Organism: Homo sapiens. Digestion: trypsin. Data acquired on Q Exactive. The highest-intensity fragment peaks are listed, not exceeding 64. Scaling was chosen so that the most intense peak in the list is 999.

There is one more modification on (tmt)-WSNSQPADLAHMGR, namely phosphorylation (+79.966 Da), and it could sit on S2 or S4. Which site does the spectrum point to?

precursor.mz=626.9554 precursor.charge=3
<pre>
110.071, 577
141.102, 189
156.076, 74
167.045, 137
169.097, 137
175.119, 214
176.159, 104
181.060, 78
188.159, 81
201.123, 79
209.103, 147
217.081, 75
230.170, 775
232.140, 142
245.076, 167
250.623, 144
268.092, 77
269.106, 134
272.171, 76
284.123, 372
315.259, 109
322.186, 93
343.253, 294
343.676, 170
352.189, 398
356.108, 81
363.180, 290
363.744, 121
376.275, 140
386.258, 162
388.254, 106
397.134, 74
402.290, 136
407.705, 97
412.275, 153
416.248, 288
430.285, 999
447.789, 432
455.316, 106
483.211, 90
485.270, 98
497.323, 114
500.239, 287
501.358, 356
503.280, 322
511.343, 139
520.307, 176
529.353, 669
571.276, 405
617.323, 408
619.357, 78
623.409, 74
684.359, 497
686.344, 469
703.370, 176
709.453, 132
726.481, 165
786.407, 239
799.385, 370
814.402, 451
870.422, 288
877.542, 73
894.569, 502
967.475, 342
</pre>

It is S4, and not S2, that fits b2 at 503.280 and b3 at 617.323. The position is S4, as in (tmt)-WSNS(ph)QPADLAHMGR.

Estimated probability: 0.99
What each peak is:
m/z 175.12: y1
m/z 232.14: y2
m/z 363.18: y3
m/z 500.24: y4
m/z 250.62: y4++
m/z 571.28: y5
m/z 684.36: y6
m/z 799.39: y7
m/z 870.42: y8
m/z 967.48: y9
m/z 416.25: b1
m/z 503.28: b2
m/z 617.32: b3
m/z 483.21: y4-NH3
m/z 485.27: b2-H2O
m/z 686.34: b4-H3PO4
m/z 814.40: b5-H3PO4
m/z 388.25: a1
m/z 284.12: PAD internal
m/z 322.19: LAH internal
m/z 110.07: imm. H
m/z 230.17: intact tag